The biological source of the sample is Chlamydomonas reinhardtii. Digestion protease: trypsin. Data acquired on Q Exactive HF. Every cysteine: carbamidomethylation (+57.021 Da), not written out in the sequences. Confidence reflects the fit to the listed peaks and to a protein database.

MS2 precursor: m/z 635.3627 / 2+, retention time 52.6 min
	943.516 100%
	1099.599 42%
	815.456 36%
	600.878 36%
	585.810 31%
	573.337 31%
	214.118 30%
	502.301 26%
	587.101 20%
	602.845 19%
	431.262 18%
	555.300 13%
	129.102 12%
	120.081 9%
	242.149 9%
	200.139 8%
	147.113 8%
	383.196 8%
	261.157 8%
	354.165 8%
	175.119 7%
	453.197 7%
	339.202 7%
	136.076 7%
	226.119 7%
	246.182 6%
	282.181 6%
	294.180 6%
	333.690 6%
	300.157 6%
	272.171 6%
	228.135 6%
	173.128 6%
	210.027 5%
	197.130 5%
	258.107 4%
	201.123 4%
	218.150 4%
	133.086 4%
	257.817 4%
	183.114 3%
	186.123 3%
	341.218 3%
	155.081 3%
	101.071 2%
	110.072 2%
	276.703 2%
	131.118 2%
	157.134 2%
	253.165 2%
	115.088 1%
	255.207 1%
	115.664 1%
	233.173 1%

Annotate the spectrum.
943.52: y9 | 815.46: y8 | 573.34: y6 | 214.12: b2 | 502.30: y5 | 431.26: y4 | 129.10: y1-H2O | 242.15: IQ internal | 200.14: NI-CO internal | 147.11: y1 | 261.16: y2 | 228.14: NI internal | 258.11: QE internal | 186.12: a2 | 101.07: Q immonium

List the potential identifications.
VNIQELAAGLNK
ID confidence: almost certain
Could also be: none

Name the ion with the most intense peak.
m/z 943.516, ion y9, the last 9 residues (QELAAGLNK), charge 1+.